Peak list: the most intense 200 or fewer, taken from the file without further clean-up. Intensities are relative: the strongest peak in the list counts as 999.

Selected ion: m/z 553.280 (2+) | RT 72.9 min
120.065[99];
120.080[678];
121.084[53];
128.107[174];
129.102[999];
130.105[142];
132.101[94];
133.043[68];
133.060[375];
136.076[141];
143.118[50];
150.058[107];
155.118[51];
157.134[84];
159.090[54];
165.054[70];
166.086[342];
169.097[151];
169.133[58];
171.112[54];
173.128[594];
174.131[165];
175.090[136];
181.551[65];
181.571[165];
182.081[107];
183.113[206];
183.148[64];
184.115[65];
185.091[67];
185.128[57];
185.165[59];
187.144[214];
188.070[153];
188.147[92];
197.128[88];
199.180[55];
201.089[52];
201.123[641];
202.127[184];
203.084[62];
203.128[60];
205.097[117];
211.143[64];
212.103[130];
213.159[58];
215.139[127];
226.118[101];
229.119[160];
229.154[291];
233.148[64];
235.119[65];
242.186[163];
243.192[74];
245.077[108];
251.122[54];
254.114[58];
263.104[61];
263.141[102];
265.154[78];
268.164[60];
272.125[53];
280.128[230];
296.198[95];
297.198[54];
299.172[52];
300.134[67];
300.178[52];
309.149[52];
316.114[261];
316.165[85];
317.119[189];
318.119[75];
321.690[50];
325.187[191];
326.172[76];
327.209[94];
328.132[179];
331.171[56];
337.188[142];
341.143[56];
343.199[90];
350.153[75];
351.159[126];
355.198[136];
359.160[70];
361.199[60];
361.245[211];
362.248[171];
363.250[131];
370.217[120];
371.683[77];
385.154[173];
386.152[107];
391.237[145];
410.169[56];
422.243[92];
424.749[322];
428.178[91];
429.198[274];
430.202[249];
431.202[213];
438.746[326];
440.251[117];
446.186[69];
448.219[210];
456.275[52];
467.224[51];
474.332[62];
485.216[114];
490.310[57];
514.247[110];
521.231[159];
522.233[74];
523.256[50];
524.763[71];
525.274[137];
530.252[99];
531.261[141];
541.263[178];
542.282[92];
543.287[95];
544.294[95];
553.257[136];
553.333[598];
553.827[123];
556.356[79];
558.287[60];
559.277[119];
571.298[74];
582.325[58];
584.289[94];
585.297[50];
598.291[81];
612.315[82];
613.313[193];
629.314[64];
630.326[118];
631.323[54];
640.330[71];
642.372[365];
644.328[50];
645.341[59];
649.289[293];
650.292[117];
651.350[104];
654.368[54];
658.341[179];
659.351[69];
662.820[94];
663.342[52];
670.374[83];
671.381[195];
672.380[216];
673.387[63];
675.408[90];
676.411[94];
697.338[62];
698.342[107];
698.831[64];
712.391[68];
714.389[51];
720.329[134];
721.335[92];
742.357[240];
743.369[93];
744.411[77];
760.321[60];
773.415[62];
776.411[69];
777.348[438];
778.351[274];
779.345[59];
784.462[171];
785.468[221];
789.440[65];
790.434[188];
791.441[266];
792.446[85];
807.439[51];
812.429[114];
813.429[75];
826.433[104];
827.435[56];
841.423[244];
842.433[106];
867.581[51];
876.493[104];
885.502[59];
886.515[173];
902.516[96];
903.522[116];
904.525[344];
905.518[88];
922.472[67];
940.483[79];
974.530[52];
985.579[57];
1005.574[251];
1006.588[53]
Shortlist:
1. SPSSSIVPAFN (0.70)
2. anything else (0.30)
Neutral mass: 1104.545 Da
Fragment ions:
imm F	120.080
imm F isotope	121.084
y1+	133.060
b2+	185.091
b3-H2O+	254.114
y2-NH3+	263.104
b3+	272.125
y2+	280.128
b4-H2O+	341.143
b4+	359.160
b5-H2O+	428.178
b5+	446.186
y4+	448.219
y5-NH3+	530.252
b6-H2O+	541.263
b6+	559.277
b7-H2O+	640.330
b7+	658.341
b9+	826.433
b9+ isotope	827.435

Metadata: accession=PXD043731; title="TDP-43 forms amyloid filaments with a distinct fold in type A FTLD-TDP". Taxonomy: Homo sapiens. enzyme=chymotrypsin. The spectra come from Orbitrap Eclipse, and fragmentation was by HCD.